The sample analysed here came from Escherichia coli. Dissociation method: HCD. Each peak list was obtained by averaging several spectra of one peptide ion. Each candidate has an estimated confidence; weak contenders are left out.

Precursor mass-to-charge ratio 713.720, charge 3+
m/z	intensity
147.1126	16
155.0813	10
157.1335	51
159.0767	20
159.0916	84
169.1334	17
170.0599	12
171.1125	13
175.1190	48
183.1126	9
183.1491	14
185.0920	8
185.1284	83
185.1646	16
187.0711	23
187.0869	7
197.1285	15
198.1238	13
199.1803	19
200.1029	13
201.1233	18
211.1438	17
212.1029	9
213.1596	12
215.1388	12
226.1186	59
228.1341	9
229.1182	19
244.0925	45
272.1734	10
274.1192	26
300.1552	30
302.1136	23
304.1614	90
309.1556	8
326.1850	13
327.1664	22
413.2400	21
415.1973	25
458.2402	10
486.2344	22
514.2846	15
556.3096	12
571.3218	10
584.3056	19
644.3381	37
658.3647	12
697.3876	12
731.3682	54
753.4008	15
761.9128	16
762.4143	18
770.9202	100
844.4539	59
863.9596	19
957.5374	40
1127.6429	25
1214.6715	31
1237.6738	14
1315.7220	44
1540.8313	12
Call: IAIDWPQTSGLILSPKDER, 99%
Formula: C96H155N25O30
Calculated mass: 2138.1372 Da
Matched intensity: 75%
Cleavages seen: 12 of 18
Taxon: Escherichia coli
Interpreted peaks:
mz,ion
157.1335,a2
159.0916,imm. W
171.1125,GL internal
175.1190,y1
183.1126,LS-H2O internal
185.0920,SP internal
185.1284,b2
198.1238,PQ-CO internal
201.1233,LS internal
226.1186,PQ internal
229.1182,ID internal
274.1192,DW-CO internal
300.1552,AID internal
302.1136,DW internal
304.1614,y2
309.1556,PQT-H2O internal
327.1664,PQT internal
413.2400,b4
415.1973,IDW internal
486.2344,AIDW internal
584.3056,PQTSGL internal
644.3381,y5
658.3647,y12²⁺
731.3682,y6
761.9128,y14-H2O²⁺
762.4143,y14-NH3²⁺
770.9202,y14²⁺
844.4539,y7
863.9596,y15²⁺
957.5374,y8
1127.6429,y10
1214.6715,y11
1315.7220,y12
1540.8313,y14